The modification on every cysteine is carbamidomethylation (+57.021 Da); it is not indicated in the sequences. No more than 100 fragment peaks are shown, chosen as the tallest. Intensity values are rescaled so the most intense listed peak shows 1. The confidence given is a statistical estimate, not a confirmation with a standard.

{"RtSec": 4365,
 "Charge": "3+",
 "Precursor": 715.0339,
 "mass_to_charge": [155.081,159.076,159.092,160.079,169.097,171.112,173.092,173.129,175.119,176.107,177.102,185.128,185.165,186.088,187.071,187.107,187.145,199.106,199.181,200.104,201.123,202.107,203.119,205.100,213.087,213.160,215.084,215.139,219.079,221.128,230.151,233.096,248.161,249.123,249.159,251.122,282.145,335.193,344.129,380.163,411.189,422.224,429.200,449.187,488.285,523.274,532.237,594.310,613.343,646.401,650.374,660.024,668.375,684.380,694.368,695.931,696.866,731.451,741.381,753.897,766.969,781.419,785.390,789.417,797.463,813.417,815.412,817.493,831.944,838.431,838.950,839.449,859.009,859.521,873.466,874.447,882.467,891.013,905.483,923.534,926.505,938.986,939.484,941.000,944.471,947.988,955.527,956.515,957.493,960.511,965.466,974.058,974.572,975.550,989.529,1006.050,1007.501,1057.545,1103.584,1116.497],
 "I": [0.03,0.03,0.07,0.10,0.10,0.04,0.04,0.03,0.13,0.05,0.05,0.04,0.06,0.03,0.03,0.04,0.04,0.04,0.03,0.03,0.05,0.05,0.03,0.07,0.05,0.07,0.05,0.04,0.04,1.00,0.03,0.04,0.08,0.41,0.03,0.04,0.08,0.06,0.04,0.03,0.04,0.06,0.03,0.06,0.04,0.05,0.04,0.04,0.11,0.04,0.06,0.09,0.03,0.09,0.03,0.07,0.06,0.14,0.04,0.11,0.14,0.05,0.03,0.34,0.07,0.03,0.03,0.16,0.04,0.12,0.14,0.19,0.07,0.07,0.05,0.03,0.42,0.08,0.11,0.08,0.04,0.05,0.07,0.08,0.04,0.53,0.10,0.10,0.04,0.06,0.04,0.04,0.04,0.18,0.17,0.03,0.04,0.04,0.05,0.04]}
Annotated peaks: {"y2": 248.161, "y3": 335.193, "y4": 422.224, "y5": 523.274, "y6": 594.310, "y7": 741.381, "y8": 838.431, "y14^2": 753.897, "y15^2": 789.417, "y16^2": 838.950, "y17^2": 882.467, "y18^2": 947.988, "b2": 249.123, "b3": 380.163, "y2-H2O": 230.151, "y3-H2O^2": 159.092, "y17-H2O^2": 873.466, "y18-H2O^2": 938.986, "b4-H2O": 449.187, "a2": 221.128, "int AT-H2O": 155.081, "int SV-H2O": 169.097, "int VA": 171.112, "int AT": 173.092, "int AN": 186.088, "int SV": 187.107, "int MS": 219.079, "y16^2 isotope": 839.449, "y18-H2O^2 isotope": 939.484}
Possible identities:
1) TFMSVANGIDRLPFATSSTK, 0.99
PTMs: none | Elemental formula: C94H151N25O30S | Error: +0.9 ppm | Intensity explained: 50% | Bonds covered: 12 of 19 | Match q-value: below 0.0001 | Protein match: Protein disulfide-isomerase (Pdi3, D7FM90) | Position in protein: 170-189

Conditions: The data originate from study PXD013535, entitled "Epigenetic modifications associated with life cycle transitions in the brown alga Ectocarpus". Sample from Ectocarpus siliculosus. Sample conditions: strain: Ec32; material: histones from isolated nuclei; extract: acid-extracted histones, SDS-PAGE gel band, protease digest. Digestion was done with trypsin. The mass spectrometer used was Q Exactive HF-X, with HCD as the fragmentation method.